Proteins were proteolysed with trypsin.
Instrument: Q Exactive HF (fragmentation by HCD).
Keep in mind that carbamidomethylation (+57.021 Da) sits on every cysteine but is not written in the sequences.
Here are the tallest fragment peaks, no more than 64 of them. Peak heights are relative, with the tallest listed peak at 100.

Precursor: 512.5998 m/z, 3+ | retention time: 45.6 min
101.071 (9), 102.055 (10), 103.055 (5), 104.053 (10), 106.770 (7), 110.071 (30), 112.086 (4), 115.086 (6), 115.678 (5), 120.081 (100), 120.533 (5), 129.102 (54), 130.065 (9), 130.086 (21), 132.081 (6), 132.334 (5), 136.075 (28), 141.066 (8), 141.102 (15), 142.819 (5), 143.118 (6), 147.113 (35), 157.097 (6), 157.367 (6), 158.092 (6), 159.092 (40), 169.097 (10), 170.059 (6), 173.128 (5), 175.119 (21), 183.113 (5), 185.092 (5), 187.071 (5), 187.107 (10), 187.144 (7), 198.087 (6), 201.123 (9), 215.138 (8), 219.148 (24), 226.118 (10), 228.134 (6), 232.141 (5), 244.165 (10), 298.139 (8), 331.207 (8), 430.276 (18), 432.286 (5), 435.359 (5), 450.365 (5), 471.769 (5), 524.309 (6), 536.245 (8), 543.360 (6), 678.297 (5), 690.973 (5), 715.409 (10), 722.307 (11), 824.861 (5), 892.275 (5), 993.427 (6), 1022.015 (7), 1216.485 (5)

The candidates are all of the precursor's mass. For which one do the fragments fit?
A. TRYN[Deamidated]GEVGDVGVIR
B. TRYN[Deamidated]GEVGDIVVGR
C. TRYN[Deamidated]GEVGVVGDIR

B. Match counts for b and y ions: 6 for A, 9 for B and 4 for C.

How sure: 0.95
What each peak is: 175.119 [y1+], 232.141 [y2+], 331.207 [y3+], 430.276 [y4+], 543.360 [y5+], 715.409 [y7+], 536.245 [b4+], 722.307 [b6+], 993.427 [b9+], 158.092 [y1-NH3+], 102.055 [immonium E], 112.086 [immonium R-NH3], 136.075 [immonium Y]